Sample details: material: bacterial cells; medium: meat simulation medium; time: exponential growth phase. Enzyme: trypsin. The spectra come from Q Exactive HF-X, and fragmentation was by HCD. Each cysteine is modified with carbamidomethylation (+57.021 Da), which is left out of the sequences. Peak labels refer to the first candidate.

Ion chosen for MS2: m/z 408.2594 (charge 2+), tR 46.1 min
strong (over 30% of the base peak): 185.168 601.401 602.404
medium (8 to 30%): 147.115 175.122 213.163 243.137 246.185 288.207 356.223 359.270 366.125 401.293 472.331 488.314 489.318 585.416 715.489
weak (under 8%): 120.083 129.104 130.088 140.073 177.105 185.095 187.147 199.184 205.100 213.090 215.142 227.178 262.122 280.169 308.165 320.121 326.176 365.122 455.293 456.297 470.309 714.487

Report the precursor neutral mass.
814.504 Da, from (m/z − 1.00728) × 2.

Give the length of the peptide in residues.
The peptide has 7 residues.

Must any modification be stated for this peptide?
None.

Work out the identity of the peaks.
175.122 -> y1; 288.207 -> y2; 401.293 -> y3; 472.331 -> y4; 585.416 -> y5; 213.090 -> b2-H2O; 326.176 -> b3-H2O

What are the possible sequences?
ETLALLR 99%
Likely interfering peptide: VIIEIVK (2+), giving 147.115 -> y1; 213.163 -> b2; 246.185 -> y2; 359.270 -> y3; 455.293 -> b4; 488.314 -> y4; 601.401 -> y5; 714.487 -> y6